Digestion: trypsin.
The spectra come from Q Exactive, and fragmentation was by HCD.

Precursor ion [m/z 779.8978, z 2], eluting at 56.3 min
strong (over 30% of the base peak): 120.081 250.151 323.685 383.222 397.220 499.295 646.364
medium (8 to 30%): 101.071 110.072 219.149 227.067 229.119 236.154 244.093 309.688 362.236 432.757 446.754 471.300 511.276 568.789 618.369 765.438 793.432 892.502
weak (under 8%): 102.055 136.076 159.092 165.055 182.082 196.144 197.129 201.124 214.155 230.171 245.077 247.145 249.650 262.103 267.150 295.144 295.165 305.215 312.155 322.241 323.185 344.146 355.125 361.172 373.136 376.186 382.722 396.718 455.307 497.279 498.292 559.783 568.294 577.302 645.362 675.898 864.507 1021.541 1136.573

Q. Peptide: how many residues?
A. Length: 10 residues.

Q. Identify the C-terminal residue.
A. Y, tyrosine.

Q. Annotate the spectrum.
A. y1 at 182.082, y2 at 295.165, b1 at 362.236, b2 at 499.295, b3 at 646.364, b4 at 793.432, b5 at 892.502, b5^2 at 446.754, b6 at 1021.541, b6^2 at 511.276, b7 at 1136.573, b7^2 at 568.789, b7-H2O^2 at 559.783, a2 at 471.300, a3 at 618.369, a4 at 765.438, a5 at 864.507, int VE-CO at 201.124, int FV-CO at 219.149, int ED-H2O at 227.067, int VE at 229.119, int DQ at 244.093, int ED at 245.077, int FV at 247.145, int FF-CO at 267.150, int FF at 295.144, int VED at 344.146, int EDQ-H2O at 355.125, int EDQ at 373.136, int FVE at 376.186, Imm-Q at 101.071, Imm-E at 102.055, Imm-H at 110.072, Imm-F at 120.081, Imm-Y at 136.076, intact tag at 305.215

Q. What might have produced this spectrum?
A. [TMTpro]-GHFFVEDQIY - 0.99